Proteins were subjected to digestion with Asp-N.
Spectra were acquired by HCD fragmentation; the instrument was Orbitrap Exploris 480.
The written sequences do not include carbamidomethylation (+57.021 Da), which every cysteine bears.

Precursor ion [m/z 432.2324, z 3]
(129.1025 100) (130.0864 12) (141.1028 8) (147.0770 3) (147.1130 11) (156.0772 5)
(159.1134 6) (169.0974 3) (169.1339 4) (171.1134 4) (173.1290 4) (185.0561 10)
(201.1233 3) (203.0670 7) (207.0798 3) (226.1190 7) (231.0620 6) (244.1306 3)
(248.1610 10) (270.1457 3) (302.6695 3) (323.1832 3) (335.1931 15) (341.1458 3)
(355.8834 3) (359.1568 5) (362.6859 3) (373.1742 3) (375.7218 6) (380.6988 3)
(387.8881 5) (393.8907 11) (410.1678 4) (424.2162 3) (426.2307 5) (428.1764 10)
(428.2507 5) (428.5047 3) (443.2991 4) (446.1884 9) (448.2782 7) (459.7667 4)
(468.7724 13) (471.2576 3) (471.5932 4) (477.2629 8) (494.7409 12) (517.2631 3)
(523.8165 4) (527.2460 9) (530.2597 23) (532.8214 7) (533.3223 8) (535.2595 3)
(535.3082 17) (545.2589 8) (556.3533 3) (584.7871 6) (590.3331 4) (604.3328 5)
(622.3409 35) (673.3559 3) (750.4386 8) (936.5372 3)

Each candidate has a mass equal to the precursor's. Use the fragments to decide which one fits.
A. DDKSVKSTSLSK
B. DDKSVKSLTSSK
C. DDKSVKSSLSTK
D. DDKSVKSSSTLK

The answer is DDKSVKSSLSTK, option C. Matched b and y fragment ions: 15 for A, 15 for B, 19 for C and 17 for D.

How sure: 99%
Assigned peaks: 129.10: y1-18, 130.09: y1-17, 147.11: y1, 173.13: int(SL-28), 201.12: int(SL), 203.07: a2, 231.06: b2, 244.13: int(DK), 248.16: y2, 302.67: y6-18^2, 335.19: y3, 341.15: b3-18, 359.16: b3, 375.72: y7^2, 380.70: b7^2, 393.89: y11^3, 424.22: b8^2, 426.23: parent-18^3, 428.18: b4-18, 443.30: int(KSVK), 446.19: b4, 448.28: y4, 459.77: y9-18^2, 468.77: y9^2, 517.26: a5, 523.82: y10-18^2, 527.25: b5-18, 532.82: y10^2, 533.32: y10^2 isotope, 535.31: y5, 545.26: b5, 590.33: y11^2, 604.33: y6-18, 622.34: y6, 673.36: b6, 750.44: y7, 936.54: y9